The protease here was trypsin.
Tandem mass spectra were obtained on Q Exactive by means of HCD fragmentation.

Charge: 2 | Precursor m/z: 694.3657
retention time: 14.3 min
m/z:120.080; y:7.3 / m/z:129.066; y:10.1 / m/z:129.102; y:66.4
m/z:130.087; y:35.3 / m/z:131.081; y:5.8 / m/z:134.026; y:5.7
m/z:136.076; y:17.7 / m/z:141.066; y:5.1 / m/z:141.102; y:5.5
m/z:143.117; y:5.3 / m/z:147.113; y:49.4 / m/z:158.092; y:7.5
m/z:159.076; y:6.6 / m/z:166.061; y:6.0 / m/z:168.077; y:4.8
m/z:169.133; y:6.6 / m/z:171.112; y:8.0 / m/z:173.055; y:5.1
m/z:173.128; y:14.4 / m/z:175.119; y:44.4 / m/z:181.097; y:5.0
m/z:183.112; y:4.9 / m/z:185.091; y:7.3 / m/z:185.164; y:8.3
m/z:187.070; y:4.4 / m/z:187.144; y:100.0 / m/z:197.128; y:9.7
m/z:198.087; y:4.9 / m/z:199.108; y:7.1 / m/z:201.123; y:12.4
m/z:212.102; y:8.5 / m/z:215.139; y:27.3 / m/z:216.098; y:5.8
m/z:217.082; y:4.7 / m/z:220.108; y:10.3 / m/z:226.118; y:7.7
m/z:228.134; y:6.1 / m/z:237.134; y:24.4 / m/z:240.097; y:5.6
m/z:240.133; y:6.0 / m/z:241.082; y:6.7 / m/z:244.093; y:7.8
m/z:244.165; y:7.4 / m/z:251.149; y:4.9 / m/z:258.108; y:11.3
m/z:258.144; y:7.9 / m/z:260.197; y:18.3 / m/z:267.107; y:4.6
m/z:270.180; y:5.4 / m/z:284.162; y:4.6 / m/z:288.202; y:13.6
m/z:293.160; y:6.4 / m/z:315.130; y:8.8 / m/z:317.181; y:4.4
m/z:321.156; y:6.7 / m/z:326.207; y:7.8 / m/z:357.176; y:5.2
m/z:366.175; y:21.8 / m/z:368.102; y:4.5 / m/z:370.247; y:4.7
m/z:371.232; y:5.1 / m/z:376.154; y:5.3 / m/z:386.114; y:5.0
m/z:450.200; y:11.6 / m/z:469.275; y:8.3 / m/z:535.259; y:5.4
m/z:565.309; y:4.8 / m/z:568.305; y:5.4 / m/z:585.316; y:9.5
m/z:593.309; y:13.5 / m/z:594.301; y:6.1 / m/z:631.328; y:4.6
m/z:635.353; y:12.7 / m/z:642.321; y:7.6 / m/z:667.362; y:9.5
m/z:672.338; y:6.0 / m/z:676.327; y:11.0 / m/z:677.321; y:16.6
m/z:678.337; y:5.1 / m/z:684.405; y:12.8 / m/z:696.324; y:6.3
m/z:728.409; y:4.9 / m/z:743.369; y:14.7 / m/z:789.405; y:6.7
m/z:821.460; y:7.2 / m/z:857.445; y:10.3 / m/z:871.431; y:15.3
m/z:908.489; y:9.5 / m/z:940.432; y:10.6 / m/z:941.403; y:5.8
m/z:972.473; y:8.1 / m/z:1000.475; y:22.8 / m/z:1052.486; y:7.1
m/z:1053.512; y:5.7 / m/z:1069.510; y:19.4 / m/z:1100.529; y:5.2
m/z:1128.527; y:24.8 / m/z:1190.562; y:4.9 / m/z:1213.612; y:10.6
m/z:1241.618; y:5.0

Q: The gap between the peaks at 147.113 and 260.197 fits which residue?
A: The spacing of 113.084 matches leucine or isoleucine (L/I), whose residue mass is 113.084.

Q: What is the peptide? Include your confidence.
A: RGELESAQEQIK, 99%

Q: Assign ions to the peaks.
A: y1-H2O at 129.102, y1-NH3 at 130.087, y1 at 147.113, y2 at 260.197, y3-H2O at 370.247, y3-NH3 at 371.232, b6 at 672.338, b7 at 743.369, b8 at 871.431, a9 at 972.473, b9 at 1000.475, a10 at 1100.529, b10 at 1128.527, y11-H2O at 1213.612, b11 at 1241.618

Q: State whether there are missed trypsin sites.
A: 1 missed: after R1.